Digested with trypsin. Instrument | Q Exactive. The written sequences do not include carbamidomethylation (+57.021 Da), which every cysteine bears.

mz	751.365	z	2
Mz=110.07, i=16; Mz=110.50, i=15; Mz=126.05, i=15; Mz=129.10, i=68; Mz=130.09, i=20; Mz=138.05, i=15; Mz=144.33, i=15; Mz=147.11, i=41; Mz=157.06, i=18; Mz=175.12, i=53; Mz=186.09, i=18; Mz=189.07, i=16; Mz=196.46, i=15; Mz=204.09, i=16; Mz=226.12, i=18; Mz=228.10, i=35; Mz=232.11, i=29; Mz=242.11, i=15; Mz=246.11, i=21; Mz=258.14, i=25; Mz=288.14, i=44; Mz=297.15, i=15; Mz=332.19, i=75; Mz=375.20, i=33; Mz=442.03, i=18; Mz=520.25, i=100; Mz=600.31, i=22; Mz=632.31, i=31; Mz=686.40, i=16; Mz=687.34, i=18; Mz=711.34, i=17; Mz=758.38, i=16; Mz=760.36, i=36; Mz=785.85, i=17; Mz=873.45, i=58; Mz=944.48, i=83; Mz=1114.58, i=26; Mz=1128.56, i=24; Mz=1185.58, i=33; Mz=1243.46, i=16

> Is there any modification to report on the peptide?
No reportable modification.

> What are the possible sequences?
SSAAGPSSVASPQPMK
Est. probability: 0.90

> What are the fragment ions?
147.11 [y1] | 375.20 [y3] | 600.31 [y5] | 687.34 [y6] | 758.38 [y7] | 944.48 [y9] | 1128.56 [y11] | 1185.58 [y12] | 246.11 [b3] | 129.10 [y1-18] | 130.09 [y1-17] | 157.06 [b2-18] | 228.10 [b3-18] | 226.12 [int. AGP] | 242.11 [int. GPS] | 258.14 [int. SVA] | 297.15 [int. AAGP]
Further peaks fit a co-eluting peptide: ASTEGIAIQGQQGSR, 2+, precursor 751.88. Ions: 175.12 [y1] | 632.31 [y6] | 760.36 [y7] | 873.45 [y8] | 1114.58 [y11]